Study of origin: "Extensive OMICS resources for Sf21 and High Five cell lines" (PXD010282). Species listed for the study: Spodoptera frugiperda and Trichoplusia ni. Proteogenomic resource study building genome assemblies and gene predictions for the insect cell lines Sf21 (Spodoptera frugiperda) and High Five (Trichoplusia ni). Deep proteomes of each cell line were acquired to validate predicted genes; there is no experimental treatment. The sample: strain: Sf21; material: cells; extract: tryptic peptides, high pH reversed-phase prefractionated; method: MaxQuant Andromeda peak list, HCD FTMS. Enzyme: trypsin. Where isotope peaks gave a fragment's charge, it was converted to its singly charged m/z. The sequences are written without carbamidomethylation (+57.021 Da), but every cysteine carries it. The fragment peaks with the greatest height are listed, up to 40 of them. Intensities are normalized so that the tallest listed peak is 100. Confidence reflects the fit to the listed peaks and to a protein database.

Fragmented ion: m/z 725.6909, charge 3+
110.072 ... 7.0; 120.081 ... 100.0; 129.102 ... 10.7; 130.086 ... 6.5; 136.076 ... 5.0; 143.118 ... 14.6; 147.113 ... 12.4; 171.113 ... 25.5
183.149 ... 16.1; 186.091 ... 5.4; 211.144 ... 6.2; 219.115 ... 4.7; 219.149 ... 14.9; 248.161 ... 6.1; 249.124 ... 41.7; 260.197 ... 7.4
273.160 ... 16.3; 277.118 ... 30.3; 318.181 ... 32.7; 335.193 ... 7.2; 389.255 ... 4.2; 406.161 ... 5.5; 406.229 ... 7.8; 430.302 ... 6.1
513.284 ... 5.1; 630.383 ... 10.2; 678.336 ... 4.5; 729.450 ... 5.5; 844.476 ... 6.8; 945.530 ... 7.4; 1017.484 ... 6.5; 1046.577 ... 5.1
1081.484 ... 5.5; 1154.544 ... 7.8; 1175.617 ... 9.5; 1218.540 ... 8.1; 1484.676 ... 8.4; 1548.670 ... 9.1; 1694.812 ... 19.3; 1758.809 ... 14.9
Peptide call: VAFVPISGWHGDNM[+15.9949]LEASTK
Confidence in the match: 99%
Mods: oxidation on M14; Formula: C97H147N25O30S; Error: +1.9 ppm; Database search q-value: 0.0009; Precursor neutral mass: 2174.051 Da
Ion assignments:
m/z 147.11: y1
m/z 248.16: y2
m/z 335.19: y3
m/z 406.23: y4
m/z 1081.48: y10
m/z 1218.54: y11
m/z 1548.67: y14
m/z 1758.81: y16
m/z 171.11: b2
m/z 318.18: b3
m/z 129.10: y1-18
m/z 130.09: y1-17
m/z 1017.48: y10-64
m/z 1154.54: y11-64
m/z 1484.68: y14-64
m/z 1694.81: y16-64
m/z 143.12: a2
m/z 183.15: PI-28 internal
m/z 211.14: PI internal
m/z 219.12: AF internal
m/z 678.34: PISGWH internal
m/z 110.07: Imm-H
m/z 120.08: Imm-F